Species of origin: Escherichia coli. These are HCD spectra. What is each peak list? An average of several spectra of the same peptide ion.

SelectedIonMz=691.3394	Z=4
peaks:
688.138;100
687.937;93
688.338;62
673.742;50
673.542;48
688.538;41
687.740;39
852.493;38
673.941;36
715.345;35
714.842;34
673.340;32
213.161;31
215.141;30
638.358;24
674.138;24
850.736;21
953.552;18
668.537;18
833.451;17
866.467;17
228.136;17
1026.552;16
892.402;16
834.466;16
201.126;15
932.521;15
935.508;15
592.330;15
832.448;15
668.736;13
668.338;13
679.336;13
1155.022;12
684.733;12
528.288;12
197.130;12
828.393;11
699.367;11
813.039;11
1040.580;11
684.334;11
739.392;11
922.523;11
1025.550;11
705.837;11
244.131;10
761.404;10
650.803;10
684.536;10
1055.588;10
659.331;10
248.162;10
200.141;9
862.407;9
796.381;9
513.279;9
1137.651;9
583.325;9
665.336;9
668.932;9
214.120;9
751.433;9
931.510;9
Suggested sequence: IVIKVNEDEMYPGEAGIDIYNLTK and a potassium ion in place of a proton (+37.956 Da), position not fixed by the fragments
Conf.: 0.99
Source protein: DNA-directed RNA polymerase subunit beta (rpoB, P0A8V2)
Assignments: 213.161 (b2), 248.162 (y2), 638.358 (y5), 659.331 (b11-NH3^2+), 705.837 (y13-H2O^2+), 714.842 (y13^2+), 715.345 (y13^2+ isotope), 751.433 (y6), 796.381 (y14^2+), 813.039 (y21^3+), 828.393 (b14^2+), 850.736 (y22^3+), 866.467 (y7), 892.402 (b16^2+), 1040.580 (b9), 1155.022 (y20^2+)